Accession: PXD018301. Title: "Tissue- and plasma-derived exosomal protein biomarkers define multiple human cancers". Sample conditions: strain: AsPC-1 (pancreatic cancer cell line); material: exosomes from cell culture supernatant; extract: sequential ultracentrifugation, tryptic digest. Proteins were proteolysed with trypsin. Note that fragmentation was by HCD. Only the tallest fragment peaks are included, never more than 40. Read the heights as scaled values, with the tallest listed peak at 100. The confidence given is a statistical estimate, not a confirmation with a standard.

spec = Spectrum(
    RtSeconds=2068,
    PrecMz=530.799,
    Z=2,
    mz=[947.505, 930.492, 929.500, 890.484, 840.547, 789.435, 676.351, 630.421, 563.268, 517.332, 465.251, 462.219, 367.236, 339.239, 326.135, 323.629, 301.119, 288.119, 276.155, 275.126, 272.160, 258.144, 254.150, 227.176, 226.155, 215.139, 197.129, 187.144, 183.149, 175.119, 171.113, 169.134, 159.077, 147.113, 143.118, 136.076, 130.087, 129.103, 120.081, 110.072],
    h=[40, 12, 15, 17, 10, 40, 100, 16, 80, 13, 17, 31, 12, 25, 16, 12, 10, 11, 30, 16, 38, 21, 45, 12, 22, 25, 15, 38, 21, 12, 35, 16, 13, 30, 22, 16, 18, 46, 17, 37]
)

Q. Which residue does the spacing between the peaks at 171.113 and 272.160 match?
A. The interval measures 101.047 and matches threonine (T), residue mass 101.048.

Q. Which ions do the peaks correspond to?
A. 147.113 (y1 +K), 276.155 (y2 +E), 462.219 (y4 +GE), 563.268 (y5 +T), 676.351 (y6 +L), 789.435 (y7 +L), 890.484 (y8 +T), 947.505 (y9 +G), 171.113 (b2 +LG), 272.160 (b3 +T), 129.103 (y1-H2O), 130.087 (y1-NH3), 258.144 (y2-H2O), 929.500 (y9-H2O), 465.251 (y9-H2O 2+), 254.150 (b3-H2O), 367.236 (b4-H2O), 143.118 (a2), 159.077 (internal GT), 187.144 (internal TL-CO), 197.129 (internal TL-H2O), 215.139 (internal TL), 227.176 (internal LL), 288.119 (internal TGE)

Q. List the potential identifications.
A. {"LGTLLTGEEK": "confident"}

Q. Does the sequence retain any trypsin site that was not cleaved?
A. Missed cleavages: none.